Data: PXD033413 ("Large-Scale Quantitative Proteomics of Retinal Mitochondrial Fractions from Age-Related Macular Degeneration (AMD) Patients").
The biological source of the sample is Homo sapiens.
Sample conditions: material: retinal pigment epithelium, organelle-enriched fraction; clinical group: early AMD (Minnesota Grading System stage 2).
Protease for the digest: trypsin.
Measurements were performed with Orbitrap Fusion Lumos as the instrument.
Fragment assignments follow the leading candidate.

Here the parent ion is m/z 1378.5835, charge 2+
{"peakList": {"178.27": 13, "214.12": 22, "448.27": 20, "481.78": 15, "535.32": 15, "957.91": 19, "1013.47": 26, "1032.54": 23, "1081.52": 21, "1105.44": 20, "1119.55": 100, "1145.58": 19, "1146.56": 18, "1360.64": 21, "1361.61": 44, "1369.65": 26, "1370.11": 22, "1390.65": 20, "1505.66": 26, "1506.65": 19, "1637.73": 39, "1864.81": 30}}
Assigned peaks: 448.27 is y4 | 1032.54 is y10 | 1390.65 is y13 | 1505.66 is y14 | 1864.81 is y17 | 214.12 is b2 | 1105.44 is b10-NH3
Putative IDs: {"VNFSEEGETEEDDQDSSHSSVTTVK": "highly likely"}
Modified residues: none
Calculated monoisotopic mass: 2755.1580 Da
Intensity explained: 28%
Bond coverage: 6 of 24
Precursor neutral mass: 2755.152 Da
Stretches of unproven order: V1-N2, F3-E8, T9-E11, D13-D15, S16-V21, T22-K25